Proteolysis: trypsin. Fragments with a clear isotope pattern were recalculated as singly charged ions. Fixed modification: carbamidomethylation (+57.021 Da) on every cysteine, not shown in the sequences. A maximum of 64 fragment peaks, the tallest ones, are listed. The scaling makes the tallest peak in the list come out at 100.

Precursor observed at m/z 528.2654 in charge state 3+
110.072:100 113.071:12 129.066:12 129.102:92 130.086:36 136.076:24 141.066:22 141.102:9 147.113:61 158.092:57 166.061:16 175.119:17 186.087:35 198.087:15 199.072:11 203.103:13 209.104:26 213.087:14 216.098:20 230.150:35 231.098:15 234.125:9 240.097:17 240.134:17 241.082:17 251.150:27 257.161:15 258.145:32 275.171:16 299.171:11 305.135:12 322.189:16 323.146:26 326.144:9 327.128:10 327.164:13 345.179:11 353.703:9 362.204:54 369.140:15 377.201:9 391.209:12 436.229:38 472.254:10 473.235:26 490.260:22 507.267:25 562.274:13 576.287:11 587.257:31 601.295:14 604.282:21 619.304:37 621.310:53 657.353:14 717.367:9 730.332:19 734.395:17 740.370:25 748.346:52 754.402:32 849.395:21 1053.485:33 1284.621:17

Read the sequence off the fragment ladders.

The neutral mass calculated from the precursor m/z 528.2654 and charge 3+ is 1581.774 Da.

From a start of water plus a proton (19.018), the y ions read from the C-terminal end:
y1 147.113: +128.095 = K
y2 275.171: +128.058 = Q
y3 362.204: +87.033 = S
y4 490.260: +128.056 = Q
y5 619.304: +129.044 = E
y6 748.346: +129.042 = E
y7 849.395: +101.049 = T
y? 1284.621: +435.226 = residues not identified by this step
What remains between the final y ion and the whole peptide (MH+)? 298.16 = residues not identified by this step

b series | from N-terminus | start H+ (1.007):
b2 186.087: +185.080 = a gap consistent with A + N, or G + Q
b3 299.171: +113.084 = L/I
b4 436.229: +137.058 = H
b5 507.267: +71.038 = A
b6 621.310: +114.043 = N
b7 734.395: +113.085 = L/I

Partial sequence: <gap 185.080>LHANLTEEQSQK. Any L could be I.

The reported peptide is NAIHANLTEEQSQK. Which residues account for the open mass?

- NA: calculated 185.080, observed 185.080
Peptide mass: 1581.775 Da (calculated).

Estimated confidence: high, 99%
Peak annotations: 110.07 = immonium H, 129.10 = y(1)-H2O, 130.09 = y(1)-NH3, 147.11 = y(1), 158.09 = a(2), 186.09 = b(2), 198.09 = internal-QS-H2O, 203.10 = internal-TE-CO, 209.10 = internal-HA, 213.09 = internal-TE-H2O, 216.10 = internal-QS, 231.10 = internal-TE, 251.15 = internal-IH, 257.16 = y(2)-H2O, 258.15 = y(2)-NH3, 275.17 = y(2), 299.17 = b(3), 322.19 = internal-AIH, 323.15 = internal-HAN, 345.18 = y(3)-NH3, 362.20 = y(3), 436.23 = b(4), 472.25 = y(4)-H2O, 473.24 = y(4)-NH3, 490.26 = y(4), 507.27 = b(5), 601.30 = y(5)-H2O, 604.28 = b(6)-NH3, 619.30 = y(5), 621.31 = b(6), 717.37 = b(7)-NH3, 730.33 = y(6)-H2O, 734.40 = b(7), 748.35 = y(6), 849.40 = y(7), 1284.62 = y(11)